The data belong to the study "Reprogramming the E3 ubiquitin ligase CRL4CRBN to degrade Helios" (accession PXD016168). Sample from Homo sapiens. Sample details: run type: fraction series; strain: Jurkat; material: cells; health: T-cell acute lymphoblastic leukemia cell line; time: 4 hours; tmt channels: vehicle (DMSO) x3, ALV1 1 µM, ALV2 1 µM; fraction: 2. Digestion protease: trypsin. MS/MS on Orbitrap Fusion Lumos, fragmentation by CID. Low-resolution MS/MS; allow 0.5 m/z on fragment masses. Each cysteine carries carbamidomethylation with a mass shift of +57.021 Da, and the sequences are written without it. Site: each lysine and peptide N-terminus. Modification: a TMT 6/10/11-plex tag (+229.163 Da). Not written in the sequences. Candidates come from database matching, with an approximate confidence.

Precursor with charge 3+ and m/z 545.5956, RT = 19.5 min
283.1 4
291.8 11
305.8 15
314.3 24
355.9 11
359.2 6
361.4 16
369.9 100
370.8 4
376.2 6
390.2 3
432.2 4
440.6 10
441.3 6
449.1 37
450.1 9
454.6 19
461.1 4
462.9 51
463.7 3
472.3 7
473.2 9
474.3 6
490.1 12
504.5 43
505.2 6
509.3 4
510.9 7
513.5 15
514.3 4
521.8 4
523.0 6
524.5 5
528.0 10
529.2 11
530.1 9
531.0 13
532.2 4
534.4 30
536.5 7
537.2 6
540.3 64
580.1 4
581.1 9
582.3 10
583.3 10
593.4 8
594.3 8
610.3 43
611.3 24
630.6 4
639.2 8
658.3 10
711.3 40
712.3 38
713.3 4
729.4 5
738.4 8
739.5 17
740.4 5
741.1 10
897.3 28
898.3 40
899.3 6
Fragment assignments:
ion	m/z
b3²⁺	305.8
b1	359.2
b4²⁺	369.9
y3	449.1
y3 iso1	450.1
b5²⁺	462.9
b2	473.2
y7²⁺	513.5
a3 or y8²⁺	582.3
b3	610.3
y9²⁺	639.2
y5	711.3
b4	738.4
y6	897.3
Best match: ENHQWYVCNR [secure]
Mods: only the fixed ones | Formula: C68[13C]4H104N21[15N]O20S | Mass error: +1.7 ppm | Share of listed intensity explained: 39% | Bonds covered: 6 of 9 | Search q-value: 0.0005 | Measured neutral mass: 1633.765 Da | Stretches of unproven order: Y6-V7, C8-R10